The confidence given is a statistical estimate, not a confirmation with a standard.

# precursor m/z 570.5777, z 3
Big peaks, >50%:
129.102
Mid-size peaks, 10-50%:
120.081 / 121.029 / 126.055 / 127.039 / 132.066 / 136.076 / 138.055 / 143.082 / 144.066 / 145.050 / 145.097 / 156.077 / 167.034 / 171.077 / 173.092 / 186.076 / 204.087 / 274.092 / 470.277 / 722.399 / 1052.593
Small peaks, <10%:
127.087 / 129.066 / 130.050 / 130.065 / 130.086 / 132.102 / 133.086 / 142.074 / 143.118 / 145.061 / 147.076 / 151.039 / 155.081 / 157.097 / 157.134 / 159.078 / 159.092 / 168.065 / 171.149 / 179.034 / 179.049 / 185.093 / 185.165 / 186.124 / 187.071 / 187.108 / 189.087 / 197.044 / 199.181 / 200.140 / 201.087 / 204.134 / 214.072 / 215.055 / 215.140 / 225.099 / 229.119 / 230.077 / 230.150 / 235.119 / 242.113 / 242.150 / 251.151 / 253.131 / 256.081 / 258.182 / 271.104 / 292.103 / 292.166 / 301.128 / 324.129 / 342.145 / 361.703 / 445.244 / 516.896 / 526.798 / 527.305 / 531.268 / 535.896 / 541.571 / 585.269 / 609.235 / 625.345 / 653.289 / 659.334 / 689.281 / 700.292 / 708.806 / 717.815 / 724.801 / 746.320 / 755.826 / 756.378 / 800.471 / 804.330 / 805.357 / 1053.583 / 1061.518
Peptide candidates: unassigned
Neutral mass: 1708.711 Da

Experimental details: Sample species: Homo sapiens. Recorded for this sample: material: urine; method: CE-MS/MS, Orbitrap Velos, positive mode, HCD. Data were acquired on peptides that had not been treated with a protease.